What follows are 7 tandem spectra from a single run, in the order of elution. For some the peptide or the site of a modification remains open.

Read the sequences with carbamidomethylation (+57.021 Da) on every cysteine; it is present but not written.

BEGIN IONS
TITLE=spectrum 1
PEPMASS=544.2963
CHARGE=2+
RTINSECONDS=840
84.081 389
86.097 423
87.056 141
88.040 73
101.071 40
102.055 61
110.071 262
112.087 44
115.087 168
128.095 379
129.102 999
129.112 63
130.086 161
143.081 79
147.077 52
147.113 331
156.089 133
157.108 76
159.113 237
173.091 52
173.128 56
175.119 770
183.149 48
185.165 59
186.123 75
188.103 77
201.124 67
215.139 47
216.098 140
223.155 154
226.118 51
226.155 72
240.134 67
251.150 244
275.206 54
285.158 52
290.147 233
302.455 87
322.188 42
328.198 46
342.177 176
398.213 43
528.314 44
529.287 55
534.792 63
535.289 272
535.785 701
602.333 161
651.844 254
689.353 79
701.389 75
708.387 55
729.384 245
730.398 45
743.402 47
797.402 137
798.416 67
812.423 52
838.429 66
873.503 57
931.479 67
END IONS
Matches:
1) RIESSGVPSR	fairly high, 85%
2) something else	very low, 15%
Order not shown by the fragments: I2-E3, S4-V7, P8-S9
Peak annotations: 175.119 y(1) | 535.785 parent-NH3^2 | 86.097 L/I immonium | 535.289 parent-H2O^2 | 729.384 b(7) | 342.177 y(3)-NH3 | 689.353 y(7) | 157.108 y(1)-H2O | 701.389 a(7) | 931.479 y(9) | 129.112 a(1) | 102.055 E immonium | 112.087 R-NH3 immonium

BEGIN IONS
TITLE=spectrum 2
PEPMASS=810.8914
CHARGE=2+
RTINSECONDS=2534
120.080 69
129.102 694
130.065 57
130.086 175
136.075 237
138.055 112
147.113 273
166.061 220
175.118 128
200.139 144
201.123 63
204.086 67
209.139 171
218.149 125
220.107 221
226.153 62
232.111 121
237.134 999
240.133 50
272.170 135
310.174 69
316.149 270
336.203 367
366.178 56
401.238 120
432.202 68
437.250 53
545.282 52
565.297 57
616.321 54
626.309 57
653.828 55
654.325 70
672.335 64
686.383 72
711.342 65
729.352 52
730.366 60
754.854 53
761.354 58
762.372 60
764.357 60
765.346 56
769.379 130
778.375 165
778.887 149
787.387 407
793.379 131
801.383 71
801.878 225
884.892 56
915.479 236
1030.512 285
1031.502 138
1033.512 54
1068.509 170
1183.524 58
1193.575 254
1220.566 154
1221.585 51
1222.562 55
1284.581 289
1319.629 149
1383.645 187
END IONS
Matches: unidentified
A peptide near this m/z would explain some peaks: LSDLYDKGNALCPR (2+, m/z 811.40): 175.118 y(1) | 201.123 b(2) | 272.170 y(2) | 316.149 b(3) | 432.202 y(3) | 616.321 y(5) | 730.366 y(6) | 787.387 y(7) | 915.479 y(8) | 1030.512 y(9) | 1193.575 y(10)

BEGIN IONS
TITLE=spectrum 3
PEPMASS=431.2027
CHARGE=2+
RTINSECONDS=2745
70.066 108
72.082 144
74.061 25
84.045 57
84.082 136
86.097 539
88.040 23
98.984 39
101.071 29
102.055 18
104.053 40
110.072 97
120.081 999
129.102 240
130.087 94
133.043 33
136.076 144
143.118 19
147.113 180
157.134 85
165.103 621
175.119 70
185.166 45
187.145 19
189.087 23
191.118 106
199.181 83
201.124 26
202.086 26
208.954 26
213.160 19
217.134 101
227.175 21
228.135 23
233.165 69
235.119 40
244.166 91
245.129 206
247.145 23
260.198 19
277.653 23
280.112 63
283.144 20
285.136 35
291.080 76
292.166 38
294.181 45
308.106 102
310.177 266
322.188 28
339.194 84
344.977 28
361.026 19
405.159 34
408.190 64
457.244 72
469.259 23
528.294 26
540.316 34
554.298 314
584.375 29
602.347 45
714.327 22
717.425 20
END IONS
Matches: unidentified

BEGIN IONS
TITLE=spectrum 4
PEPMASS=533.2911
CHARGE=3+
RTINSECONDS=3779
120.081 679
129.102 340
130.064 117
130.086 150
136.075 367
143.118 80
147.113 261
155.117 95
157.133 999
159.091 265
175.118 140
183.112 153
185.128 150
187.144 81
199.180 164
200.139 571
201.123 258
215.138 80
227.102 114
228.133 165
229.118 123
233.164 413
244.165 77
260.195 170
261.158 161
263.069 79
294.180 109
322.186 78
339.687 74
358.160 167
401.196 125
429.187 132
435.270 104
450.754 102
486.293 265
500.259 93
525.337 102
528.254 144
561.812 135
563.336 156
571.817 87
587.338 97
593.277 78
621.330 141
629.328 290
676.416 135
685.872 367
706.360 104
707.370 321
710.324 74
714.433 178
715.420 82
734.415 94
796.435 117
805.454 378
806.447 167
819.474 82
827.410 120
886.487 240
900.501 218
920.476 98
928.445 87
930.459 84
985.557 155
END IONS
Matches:
1) AIGSFHVDAITPEIK	fairly high, 90%
Order not shown by the fragments: A1-I2, G3-F5, A9-I10, P12-E13
Peak annotations: 157.133 a(2) | 120.081 F immonium | 129.102 y(1)-H2O | 707.370 y(13)^2 | 486.293 y(4) | 147.113 y(1) | 886.487 y(8) | 260.195 y(2) | 985.557 y(9) | 130.086 y(1)-NH3 | 185.128 b(2) | 561.812 y(10)^2 | 429.187 internal GSFH | 827.410 b(8) | 587.338 y(5)

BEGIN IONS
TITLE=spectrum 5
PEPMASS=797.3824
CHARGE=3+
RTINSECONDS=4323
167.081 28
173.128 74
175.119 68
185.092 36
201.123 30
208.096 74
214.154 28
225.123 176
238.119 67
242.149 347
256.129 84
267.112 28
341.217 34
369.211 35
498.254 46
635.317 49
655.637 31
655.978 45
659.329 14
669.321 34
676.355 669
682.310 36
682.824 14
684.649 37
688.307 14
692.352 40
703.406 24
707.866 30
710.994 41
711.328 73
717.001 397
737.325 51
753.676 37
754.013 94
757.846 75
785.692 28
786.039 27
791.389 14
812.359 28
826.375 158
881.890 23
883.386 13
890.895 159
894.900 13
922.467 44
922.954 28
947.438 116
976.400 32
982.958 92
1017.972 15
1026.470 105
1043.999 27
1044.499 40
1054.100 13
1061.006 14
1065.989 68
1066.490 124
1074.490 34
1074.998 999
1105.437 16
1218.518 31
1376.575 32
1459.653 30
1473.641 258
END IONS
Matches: no reliable match

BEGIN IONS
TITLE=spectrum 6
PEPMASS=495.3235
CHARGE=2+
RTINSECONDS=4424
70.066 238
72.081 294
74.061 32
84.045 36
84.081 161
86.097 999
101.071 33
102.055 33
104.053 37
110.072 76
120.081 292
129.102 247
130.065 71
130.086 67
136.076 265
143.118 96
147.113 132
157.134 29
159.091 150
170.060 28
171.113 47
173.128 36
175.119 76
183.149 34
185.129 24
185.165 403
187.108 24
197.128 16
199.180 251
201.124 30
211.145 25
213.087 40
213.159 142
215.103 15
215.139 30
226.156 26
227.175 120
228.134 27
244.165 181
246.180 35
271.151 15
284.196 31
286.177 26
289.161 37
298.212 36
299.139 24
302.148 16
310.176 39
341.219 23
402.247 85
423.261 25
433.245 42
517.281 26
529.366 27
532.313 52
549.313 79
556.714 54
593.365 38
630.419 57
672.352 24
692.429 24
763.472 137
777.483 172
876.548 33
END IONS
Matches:
1) LVFTALVVK	fairly high, 95%
Order not shown by the fragments: L6-V7
Peak annotations: 86.097 L/I immonium | 185.165 a(2) | 72.081 V immonium | 120.081 F immonium | 129.102 y(1)-H2O | 777.483 y(7) | 84.081 K-NH3 immonium | 213.159 b(2) | 147.113 y(1) | 130.086 y(1)-NH3 | 630.419 y(6) | 532.313 b(5) | 433.245 internal FTAL | 246.180 y(2) | 876.548 y(8) | 74.061 T immonium | 284.196 internal ALV | 157.134 internal AL-CO | 529.366 y(5) | 286.177 internal TAL | 185.129 internal AL
Likely interfering peptide: LLAVGLLYK (2+, m/z 495.32): 227.175 b(2) | 298.212 b(3) | 310.176 y(2) | 423.261 y(3) | 593.365 y(5) | 692.429 y(6) | 763.472 y(7)

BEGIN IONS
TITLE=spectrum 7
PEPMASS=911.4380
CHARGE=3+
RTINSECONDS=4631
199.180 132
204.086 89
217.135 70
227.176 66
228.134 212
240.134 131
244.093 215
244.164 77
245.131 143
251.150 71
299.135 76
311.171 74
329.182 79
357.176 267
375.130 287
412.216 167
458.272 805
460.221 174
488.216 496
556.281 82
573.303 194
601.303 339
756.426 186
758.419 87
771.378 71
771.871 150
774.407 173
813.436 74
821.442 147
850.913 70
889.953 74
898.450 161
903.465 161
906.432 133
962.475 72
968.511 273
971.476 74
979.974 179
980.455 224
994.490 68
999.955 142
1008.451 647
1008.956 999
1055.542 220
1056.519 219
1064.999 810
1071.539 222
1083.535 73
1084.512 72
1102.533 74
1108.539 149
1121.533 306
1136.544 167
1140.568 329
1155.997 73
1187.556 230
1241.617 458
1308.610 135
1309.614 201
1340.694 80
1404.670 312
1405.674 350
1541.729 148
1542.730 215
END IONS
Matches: no peptide assigned
A peptide near this m/z would explain some peaks: IGGEMILGGSDSAHYTGDFTYVPVSR (3+, m/z 910.44): 228.134 b(3) | 357.176 b(4) | 458.272 y(4) | 488.216 b(5) | 601.303 b(6) | 1140.568 y(10) | 1241.617 y(11) | 1541.729 y(13)

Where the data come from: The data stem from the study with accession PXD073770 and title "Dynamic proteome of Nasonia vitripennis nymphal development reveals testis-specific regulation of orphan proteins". This sample is of Nasonia vitripennis origin. Protease for the digest: trypsin. Recorded on Q Exactive HF.